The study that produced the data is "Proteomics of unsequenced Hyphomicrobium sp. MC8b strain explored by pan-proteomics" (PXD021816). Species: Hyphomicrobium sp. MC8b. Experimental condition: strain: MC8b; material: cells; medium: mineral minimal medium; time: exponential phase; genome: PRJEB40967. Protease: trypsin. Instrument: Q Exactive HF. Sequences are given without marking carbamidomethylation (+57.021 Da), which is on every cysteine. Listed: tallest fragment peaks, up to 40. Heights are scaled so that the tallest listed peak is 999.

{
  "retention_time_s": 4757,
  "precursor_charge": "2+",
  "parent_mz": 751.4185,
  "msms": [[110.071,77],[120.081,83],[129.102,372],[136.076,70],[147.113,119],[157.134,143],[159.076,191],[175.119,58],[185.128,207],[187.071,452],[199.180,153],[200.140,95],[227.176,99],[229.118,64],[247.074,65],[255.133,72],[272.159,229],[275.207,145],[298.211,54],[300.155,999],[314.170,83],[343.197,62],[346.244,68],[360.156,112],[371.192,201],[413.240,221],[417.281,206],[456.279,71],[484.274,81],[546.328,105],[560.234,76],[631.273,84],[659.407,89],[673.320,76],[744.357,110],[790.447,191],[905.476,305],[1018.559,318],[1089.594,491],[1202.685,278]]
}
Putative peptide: DAILALDMIEAAKK
Chance of being right: 99%
Modified residues: none | Monoisotopic mass: 1500.8222 Da | Mass error: +0.2 ppm | Bond coverage: 12 of 13 | Precursor neutral mass: 1500.822 Da | Order taken from the database: D1-A2
What each peak is:
147.113	y1
275.207	y2
346.244	y3
417.281	y4
546.328	y5
659.407	y6
790.447	y7
905.476	y8
1018.559	y9
1089.594	y10
1202.685	y11
187.071	b2
300.155	b3
413.240	b4
484.274	b5
129.102	y1-H2O
159.076	a2
272.159	a3
456.279	a5
157.134	int. AI-CO
185.128	int. AI
199.180	int. IL-CO
200.140	int. AK
227.176	int. IL
229.118	int. LD
247.074	int. DM
298.211	int. AIL
314.170	int. IEA
360.156	int. LDM